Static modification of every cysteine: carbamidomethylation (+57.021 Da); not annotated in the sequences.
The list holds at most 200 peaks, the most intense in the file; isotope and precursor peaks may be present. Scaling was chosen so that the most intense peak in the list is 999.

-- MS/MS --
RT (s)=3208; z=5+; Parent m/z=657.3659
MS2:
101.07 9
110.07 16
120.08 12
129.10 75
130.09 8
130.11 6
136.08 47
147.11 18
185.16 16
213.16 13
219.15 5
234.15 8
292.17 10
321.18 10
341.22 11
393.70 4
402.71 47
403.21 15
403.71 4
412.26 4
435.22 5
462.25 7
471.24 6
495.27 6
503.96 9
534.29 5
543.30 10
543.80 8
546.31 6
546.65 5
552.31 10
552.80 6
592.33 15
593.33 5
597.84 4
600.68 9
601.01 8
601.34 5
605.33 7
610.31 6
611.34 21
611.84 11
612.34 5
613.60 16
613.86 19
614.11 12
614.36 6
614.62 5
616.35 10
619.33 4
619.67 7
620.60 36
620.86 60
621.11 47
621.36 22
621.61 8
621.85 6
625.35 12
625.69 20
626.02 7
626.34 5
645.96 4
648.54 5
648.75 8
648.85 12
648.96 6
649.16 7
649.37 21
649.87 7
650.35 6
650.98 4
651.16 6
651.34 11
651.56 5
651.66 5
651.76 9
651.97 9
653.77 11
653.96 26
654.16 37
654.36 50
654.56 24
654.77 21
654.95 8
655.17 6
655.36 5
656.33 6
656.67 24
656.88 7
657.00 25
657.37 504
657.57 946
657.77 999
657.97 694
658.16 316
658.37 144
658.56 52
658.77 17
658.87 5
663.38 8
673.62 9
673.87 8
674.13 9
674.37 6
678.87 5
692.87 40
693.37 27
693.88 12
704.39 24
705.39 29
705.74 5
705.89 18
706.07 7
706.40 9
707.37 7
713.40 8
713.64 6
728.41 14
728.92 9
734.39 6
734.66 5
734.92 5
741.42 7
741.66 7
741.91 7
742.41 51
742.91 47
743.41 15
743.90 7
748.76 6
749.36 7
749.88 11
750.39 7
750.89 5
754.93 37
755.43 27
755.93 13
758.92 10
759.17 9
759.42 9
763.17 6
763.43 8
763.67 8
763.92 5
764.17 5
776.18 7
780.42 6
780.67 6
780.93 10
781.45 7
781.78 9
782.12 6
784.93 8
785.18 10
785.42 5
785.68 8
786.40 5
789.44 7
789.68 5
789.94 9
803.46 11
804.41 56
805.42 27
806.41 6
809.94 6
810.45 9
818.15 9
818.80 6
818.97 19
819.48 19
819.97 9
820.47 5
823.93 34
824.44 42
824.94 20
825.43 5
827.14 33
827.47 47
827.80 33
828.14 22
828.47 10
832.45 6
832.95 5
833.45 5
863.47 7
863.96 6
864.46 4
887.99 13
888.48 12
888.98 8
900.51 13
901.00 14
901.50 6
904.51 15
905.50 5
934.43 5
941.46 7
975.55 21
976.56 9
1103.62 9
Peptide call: KRSRKESYSVYVYKVLKQVHPDTGISSK
Posterior probability: 0.99
Modifications: none | Explained intensity: 22% | Backbone bonds with an ion: 15 of 27 | Order not fixed by the main ion series: K1-V10, Q18-V19, T23-I25
Peak labels:
m/z 147.11: y(1)+
m/z 234.15: y(2)+
m/z 321.18: y(3)+
m/z 592.33: y(6)+
m/z 707.37: y(7)+
m/z 804.41: y(8)+
m/z 402.71: y(8)++
m/z 941.46: y(9)+
m/z 471.24: y(9)++
m/z 648.85: y(12)++
m/z 705.39: y(13)++
m/z 754.93: y(14)++
m/z 818.97: y(15)++
m/z 546.31: y(15)+++
m/z 900.51: y(16)++
m/z 600.68: y(16)+++
m/z 611.34: b(10)++
m/z 692.87: b(11)++
m/z 462.25: b(11)+++
m/z 742.41: b(12)++
m/z 495.27: b(12)+++
m/z 823.93: b(13)++
m/z 887.99: b(14)++
m/z 625.35: b(15)+++
m/z 705.74: b(17)+++
m/z 781.45: b(19)+++
m/z 827.14: b(20)+++
m/z 129.10: y(1)-H2O+
m/z 130.09: y(1)-NH3+
m/z 786.40: y(8)-H2O+
m/z 393.70: y(8)-H2O++
m/z 552.80: b(9)-H2O++
m/z 653.77: precursor-H2O^5
m/z 653.96: precursor-NH3^5
m/z 101.07: Imm-Q
m/z 110.07: Imm-H
m/z 136.08: Imm-Y
m/z 130.11: y(1)-H2O+ 13C
m/z 403.21: y(8)++ 13C
m/z 403.71: y(8)++ 13C2
m/z 546.65: y(15)+++ 13C
m/z 601.01: y(16)+++ 13C
m/z 611.84: b(10)++ 13C
m/z 612.34: b(10)++ 13C2
m/z 625.69: b(15)+++ 13C
m/z 626.02: b(15)+++ 13C2
m/z 654.16: precursor-NH3^5 13C
m/z 654.36: precursor-NH3^5 13C2
m/z 654.56: precursor-NH3^5 13C3
m/z 693.37: b(11)++ 13C
m/z 693.88: b(11)++ 13C2
m/z 705.89: y(13)++ 13C
m/z 706.07: b(17)+++ 13C
m/z 706.40: y(13)++ 13C2
m/z 742.91: b(12)++ 13C
m/z 743.41: b(12)++ 13C2
m/z 755.43: y(14)++ 13C
m/z 755.93: y(14)++ 13C2
m/z 781.78: b(19)+++ 13C
m/z 782.12: b(19)+++ 13C2
m/z 805.42: y(8)+ 13C
m/z 819.48: y(15)++ 13C
m/z 824.44: b(13)++ 13C
m/z 824.94: b(13)++ 13C2
m/z 827.47: b(20)+++ 13C
m/z 827.80: b(20)+++ 13C2
m/z 828.14: b(20)+++ 13C3
m/z 888.48: b(14)++ 13C
m/z 888.98: b(14)++ 13C2
m/z 901.00: y(16)++ 13C

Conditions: Species: Homo sapiens. Tryptic digests of Jurkat lysates; K-GG peptide immunoprecipitation with crosslinked antibody; offline basic reversed-phase fractionation (8 fractions) for SILAC samples; LC-MS/MS on Q Exactive. Experimental condition: extract: K-GG peptide immunoprecipitation. Digestion was done with trypsin. The spectra were recorded with HCD fragmentation.